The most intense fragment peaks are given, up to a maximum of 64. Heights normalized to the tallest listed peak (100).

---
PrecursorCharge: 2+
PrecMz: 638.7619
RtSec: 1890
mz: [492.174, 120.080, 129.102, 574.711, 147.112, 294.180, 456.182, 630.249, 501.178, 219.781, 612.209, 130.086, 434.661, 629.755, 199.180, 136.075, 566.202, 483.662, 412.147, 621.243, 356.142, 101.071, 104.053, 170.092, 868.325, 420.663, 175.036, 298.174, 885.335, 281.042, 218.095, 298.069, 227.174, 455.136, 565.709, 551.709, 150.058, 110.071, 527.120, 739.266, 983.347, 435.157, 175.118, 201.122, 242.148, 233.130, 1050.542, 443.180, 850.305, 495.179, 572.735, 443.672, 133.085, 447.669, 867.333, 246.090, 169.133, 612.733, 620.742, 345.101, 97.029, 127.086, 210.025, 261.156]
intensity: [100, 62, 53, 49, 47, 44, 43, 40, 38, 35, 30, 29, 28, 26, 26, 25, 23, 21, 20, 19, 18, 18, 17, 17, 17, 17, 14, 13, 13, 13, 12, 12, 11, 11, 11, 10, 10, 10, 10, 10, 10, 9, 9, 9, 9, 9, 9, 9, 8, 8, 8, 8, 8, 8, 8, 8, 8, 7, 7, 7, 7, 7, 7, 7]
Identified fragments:
ion	m/z
y1	147.11
y2	294.18
b2	246.09
b4	527.12
b6	739.27
b8	983.35
y1-H2O	129.10
y1-NH3	130.09
y7-H2O²⁺	443.18
y7-NH3²⁺	443.67
y9-H2O²⁺	572.74
b7-H2O	850.31
a2	218.10
prec-H2O²⁺	629.76
prec-NH3²⁺	630.25
imm(Q)	101.07
imm(M)	104.05
imm(F)	120.08
Likeliest peptide: NMQDLVEDFK plus a calcium ion in place of two protons (+37.947 Da), site not determined (confidence 90%)
Protein: Keratin, type II cytoskeletal 5 (KRT5, P13647) | Protein positions: 246-255 | Taxon: Homo sapiens | Neutral mass: 1275.509 Da

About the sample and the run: Sample source (organism): Plasmodium falciparum 3D7. Immunoprecipitation–mass spectrometry was used to identify interacting partners of Plasmodium falciparum cullin-1. GFP-Trap pull-downs from parasites expressing endogenously GFP-tagged PfCullin-1 were compared with pull-downs from a GFP-expressing control line, in three independent experiments. Recorded for this sample: material: parasite lysate (asexual erythrocytic stages); genotype: GFP-expressing control; treatment: GFP-Trap immunoprecipitation; time: asynchronous culture; medium: RPMI 1640-albumax with human erythrocytes; extract: GFP-Trap eluate, in-gel tryptic digest. Proteolysis: trypsin. Mass spectrometer: Q Exactive HF. Fragmentation method: HCD.